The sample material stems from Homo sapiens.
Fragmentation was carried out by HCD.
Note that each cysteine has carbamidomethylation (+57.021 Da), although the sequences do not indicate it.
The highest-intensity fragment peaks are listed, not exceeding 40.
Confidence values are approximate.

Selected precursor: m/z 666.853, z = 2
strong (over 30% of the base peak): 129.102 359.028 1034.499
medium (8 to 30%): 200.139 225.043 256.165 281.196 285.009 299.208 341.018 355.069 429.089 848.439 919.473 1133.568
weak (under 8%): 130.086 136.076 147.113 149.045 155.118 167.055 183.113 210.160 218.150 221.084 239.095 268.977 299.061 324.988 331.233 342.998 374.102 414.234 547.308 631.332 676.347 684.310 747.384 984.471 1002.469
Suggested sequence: AKVDATAETDLAK, probability 99%
Elemental formula: C56H97N15O22
Matched intensity: 50%
Cleavages seen: 11 of 12
Protein match: Protein disulfide-isomerase A4 (PDIA4, P13667)
Residues: 233-245
Measured neutral mass: 1331.691 Da
Fragment assignments:
147.113 y1
218.150 y2
331.233 y3
547.308 y5
676.347 y6
747.384 y7
848.439 y8
919.473 y9
1034.499 y10
1133.568 y11
631.332 y12²⁺
200.139 b2
299.208 b3
414.234 b4
1002.469 b10
129.102 y1-H2O
130.086 y1-NH3
183.113 b2-NH3
281.196 b3-H2O
984.471 b10-H2O